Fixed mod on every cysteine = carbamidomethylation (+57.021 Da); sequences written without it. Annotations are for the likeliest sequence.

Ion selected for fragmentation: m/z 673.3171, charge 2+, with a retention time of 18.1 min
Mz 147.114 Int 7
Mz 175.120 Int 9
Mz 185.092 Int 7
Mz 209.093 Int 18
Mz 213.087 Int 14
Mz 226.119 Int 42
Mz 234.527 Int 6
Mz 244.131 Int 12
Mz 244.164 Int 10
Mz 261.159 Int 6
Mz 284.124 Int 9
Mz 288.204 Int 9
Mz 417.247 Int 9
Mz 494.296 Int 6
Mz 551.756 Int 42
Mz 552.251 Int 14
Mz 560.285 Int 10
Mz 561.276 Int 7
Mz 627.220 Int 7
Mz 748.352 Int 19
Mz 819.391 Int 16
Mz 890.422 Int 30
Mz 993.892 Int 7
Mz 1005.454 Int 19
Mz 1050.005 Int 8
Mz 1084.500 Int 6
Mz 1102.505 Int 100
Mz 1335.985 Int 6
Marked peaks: 175.120 -> y1, 185.092 -> internal PD-CO, 213.087 -> internal PD, 226.119 -> b2-H2O, 244.131 -> b2, 284.124 -> internal PDA, 288.204 -> y2, 417.247 -> y3, 551.756 -> y10(2+), 748.352 -> y6, 819.391 -> y7, 890.422 -> y8, 1005.454 -> y9, 1084.500 -> y10-H2O, 1102.505 -> y10
Top candidate: DKPDAASEDELR, probability 99%
Molecular formula: C54H88N16O24
Calculated mass: 1344.6157 Da
Error: +2.9 ppm
Share of listed intensity explained: 76%
Bonds covered: 8 of 11
Observed mass: 1344.620 Da
Cleavage: one end was not made by the enzyme
Order taken from the database: D1-K2, S7-D9

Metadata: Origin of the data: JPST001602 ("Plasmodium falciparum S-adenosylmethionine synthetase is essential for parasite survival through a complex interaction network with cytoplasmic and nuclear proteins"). Sample details: organism: Plasmodium falciparum; strain: NF54; extract: streptavidin pull-down of biotinylated proteins; method: nanoLC-MS/MS Orbitrap Exploris 480 DDA positive mode. Peptides were produced with trypsin as the protease. Precursor fragmentation: HCD.